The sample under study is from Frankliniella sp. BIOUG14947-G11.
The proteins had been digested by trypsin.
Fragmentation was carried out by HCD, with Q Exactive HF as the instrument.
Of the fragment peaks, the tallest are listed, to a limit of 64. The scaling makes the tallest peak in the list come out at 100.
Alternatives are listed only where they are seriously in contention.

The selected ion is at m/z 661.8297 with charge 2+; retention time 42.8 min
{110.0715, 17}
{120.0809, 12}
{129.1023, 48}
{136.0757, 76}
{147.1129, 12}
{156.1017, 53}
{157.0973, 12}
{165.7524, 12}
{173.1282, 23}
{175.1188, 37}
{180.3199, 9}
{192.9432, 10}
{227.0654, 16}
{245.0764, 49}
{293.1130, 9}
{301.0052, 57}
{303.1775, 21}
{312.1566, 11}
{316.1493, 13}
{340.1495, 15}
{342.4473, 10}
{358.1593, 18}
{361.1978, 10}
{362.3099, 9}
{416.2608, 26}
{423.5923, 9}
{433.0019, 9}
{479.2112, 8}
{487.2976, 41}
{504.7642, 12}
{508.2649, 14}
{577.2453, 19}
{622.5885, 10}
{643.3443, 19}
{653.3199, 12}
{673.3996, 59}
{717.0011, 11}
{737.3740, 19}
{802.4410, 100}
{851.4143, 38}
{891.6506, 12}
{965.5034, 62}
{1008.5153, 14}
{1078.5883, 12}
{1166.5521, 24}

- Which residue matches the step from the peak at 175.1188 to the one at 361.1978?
  The peaks are 186.0790 apart, matching tryptophan (W) with residue mass 186.0793.

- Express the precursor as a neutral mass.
  1321.645 Da, i.e. (m/z − 1.00728) × 2.

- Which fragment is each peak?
  175.12 y1+, 361.20 y2+, 508.26 y3+, 737.37 y5+, 851.41 y6+, 1166.55 y8+, 157.10 b2+, 129.10 a2+, 653.32 parent-NH3++, 120.08 imm F

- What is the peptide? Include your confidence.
  GVDK[Lactyl]NTQFWR (probable, 90%)

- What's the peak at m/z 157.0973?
  The m/z 157.0973 peak is b2+, meaning the first 2 residues (GV), charge 1+.